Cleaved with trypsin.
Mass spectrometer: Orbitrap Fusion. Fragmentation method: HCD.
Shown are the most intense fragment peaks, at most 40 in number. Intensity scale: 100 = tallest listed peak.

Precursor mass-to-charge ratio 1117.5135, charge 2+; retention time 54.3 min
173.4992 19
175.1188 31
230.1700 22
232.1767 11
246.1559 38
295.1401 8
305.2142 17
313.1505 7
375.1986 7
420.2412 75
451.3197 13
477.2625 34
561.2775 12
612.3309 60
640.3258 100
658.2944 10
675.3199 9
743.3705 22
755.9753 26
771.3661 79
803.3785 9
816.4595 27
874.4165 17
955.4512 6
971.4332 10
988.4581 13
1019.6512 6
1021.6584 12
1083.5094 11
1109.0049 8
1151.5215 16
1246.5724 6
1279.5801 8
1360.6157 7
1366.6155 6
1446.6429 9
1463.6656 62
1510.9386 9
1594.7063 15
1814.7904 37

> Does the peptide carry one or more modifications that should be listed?
Yes, the peptide is modified: a TMTpro tag on the N-terminus.

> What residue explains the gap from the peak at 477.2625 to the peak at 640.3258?
A residue mass of 163.0633, that of tyrosine (Y), matches the observed gap of 163.0633.

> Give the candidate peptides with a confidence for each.
[+304.2071]-DGYMPSQYNAQNWEAR
Confidence in the match: 99%
Alternative assignments: -

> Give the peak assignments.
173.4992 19 none
175.1188 31 y1
230.1700 22 none
232.1767 11 none
246.1559 38 y2
295.1401 8 internal PSQ-H2O
305.2142 17 tag ion
313.1505 7 internal PSQ
375.1986 7 y3
420.2412 75 b1
451.3197 13 none
477.2625 34 b2
561.2775 12 y4
612.3309 60 a3
640.3258 100 b3
658.2944 10 y5-NH3
675.3199 9 y5
743.3705 22 a4
755.9753 26 none
771.3661 79 b4
803.3785 9 y6
816.4595 27 none
874.4165 17 y7
955.4512 6 b6
971.4332 10 y8-NH3
988.4581 13 y8
1019.6512 6 none
1021.6584 12 none
1083.5094 11 b7
1109.0049 8 precursor-NH3++
1151.5215 16 y9
1246.5724 6 b8
1279.5801 8 y10
1360.6157 7 b9
1366.6155 6 y11
1446.6429 9 y12-NH3
1463.6656 62 y12
1510.9386 9 none
1594.7063 15 y13
1814.7904 37 y15

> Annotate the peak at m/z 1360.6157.
That peak, m/z 1360.6157, is b9: the first 9 residues (DGYMPSQYN), charge 1+.

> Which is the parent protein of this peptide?
Glutathione synthetase (Gss, P46413), residues 268 to 283.

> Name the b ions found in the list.
b1, b2, b3, b4, b6, b7, b8 and b9.